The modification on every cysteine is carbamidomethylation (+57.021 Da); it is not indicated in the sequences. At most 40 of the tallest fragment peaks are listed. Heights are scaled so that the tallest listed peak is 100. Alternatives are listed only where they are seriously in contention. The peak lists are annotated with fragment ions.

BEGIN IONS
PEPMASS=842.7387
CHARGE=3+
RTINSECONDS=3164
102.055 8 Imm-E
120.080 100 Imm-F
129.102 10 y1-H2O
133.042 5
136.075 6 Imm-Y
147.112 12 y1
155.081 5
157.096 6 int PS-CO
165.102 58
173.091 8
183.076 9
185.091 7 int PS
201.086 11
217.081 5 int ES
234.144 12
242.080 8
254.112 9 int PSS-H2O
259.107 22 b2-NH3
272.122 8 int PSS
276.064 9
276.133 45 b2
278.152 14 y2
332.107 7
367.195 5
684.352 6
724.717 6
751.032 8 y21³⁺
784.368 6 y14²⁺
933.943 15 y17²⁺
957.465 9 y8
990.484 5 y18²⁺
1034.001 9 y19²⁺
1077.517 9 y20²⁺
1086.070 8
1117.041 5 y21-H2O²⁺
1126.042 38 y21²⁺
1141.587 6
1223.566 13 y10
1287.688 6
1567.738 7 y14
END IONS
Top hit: FQPSSLGLESSGIHETTYNSIMK 90%
Modifications: none
Calculated mass: 2525.2108 Da
Precursor error: -6.5 ppm
Share of listed intensity explained: 69%
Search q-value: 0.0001
From protein: Actin, cytoplasmic 1-like (LOC116295044, A0A6P8I139)
Location: 263-285

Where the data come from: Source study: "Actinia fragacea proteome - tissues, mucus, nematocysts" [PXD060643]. The sample originates from Actinia fragacea. Sample details: extract: SDT buffer protein extract, trypsin digest. Digestion enzyme: trypsin. Instrument = Q Exactive HF; fragmentation = HCD.